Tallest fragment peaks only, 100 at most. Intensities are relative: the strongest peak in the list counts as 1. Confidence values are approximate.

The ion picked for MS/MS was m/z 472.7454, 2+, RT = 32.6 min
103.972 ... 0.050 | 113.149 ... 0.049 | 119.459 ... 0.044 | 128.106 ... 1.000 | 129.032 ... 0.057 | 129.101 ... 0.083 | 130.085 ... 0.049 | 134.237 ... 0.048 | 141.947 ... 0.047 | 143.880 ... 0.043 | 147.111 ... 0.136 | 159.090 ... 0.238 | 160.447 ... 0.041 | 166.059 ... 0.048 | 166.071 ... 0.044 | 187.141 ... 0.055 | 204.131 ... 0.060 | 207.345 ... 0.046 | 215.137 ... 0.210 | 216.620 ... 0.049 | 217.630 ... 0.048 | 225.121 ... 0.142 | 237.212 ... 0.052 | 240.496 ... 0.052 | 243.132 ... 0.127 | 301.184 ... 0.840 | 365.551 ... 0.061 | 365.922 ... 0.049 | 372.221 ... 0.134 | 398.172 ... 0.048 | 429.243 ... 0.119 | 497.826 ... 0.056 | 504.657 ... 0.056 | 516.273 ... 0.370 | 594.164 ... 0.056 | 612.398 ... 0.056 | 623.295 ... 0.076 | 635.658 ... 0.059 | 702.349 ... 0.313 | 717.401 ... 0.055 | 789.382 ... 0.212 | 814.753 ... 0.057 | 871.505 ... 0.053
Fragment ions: a1 (128.11), y1-H2O (129.10), y1-NH3 (130.09), y1 (147.11), immonium W (159.09), y2 (204.13), a2 (215.14), b2-H2O (225.12), b2 (243.13), y3 (301.18), y4 (372.22), y5 (429.24), y6 (516.27), y7 (702.35), y8 (789.38)
Rank 1: [Acetyl]-LSWSGAPGK [confident, 99%]
Modified residues: acetylation on the N-terminus
Molecular formula: C43H65N11O13
Error: -0.1 ppm
Explained intensity: 73%
Bond coverage: 8 of 8
Protein match: Collagen alpha-1(XII) chain (COL12A1, Q99715)
Residues whose order the peaks leave open: none

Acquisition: The sample originates from Homo sapiens. Peptides were produced with trypsin as the protease. Note that fragmentation was by HCD.